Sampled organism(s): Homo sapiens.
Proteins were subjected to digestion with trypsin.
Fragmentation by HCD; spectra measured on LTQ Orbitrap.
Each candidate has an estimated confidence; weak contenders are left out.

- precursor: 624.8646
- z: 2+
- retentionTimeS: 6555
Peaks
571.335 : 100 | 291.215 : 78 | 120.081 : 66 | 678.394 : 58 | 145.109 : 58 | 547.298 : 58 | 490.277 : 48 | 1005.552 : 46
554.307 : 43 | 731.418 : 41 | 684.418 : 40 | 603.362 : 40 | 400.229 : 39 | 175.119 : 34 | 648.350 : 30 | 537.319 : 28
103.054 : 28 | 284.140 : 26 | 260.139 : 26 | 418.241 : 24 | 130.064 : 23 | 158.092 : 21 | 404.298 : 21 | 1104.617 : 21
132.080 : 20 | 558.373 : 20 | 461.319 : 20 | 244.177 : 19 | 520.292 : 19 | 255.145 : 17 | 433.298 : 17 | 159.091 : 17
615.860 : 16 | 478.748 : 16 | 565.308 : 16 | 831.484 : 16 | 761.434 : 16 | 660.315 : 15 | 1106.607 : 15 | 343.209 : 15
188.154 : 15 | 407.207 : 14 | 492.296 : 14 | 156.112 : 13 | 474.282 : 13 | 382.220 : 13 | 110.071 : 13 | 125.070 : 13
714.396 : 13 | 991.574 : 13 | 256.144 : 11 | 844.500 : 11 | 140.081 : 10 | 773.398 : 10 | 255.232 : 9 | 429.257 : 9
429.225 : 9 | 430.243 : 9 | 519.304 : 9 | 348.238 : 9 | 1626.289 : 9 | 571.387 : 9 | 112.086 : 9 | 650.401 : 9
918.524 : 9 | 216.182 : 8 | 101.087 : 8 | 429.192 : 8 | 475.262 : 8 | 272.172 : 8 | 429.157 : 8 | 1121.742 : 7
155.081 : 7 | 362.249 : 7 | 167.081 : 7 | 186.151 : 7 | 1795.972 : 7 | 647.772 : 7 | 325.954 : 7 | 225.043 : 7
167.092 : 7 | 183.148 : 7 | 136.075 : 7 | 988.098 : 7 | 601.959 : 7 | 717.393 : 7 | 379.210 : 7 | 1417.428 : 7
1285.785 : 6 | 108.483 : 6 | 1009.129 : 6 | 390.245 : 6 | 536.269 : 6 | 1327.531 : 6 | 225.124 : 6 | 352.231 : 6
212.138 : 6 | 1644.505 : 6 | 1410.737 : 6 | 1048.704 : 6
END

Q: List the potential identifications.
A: [+144.1021]-VSSFLPWIR
Posterior probability: 0.99

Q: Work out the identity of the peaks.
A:
571.335,y4
120.081,immonium F
678.394,b5
145.109,whole tag
547.298,b4-H2O
1005.552,y8
554.307,y4-NH3
684.418,y5
400.229,b3-H2O
175.119,y1
537.319,a4
418.241,b3
158.092,y1-NH3
244.177,b1
159.091,immonium W
615.860,prec-H2O 2+
565.308,b4
831.484,y6
474.282,y3
112.086,immonium R-NH3
650.401,a5
918.524,y7
216.182,a1
390.245,a3

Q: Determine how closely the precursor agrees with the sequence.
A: The deviation from the calculated m/z of 624.8647 is -0.1 ppm.

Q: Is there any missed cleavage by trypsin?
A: It has none.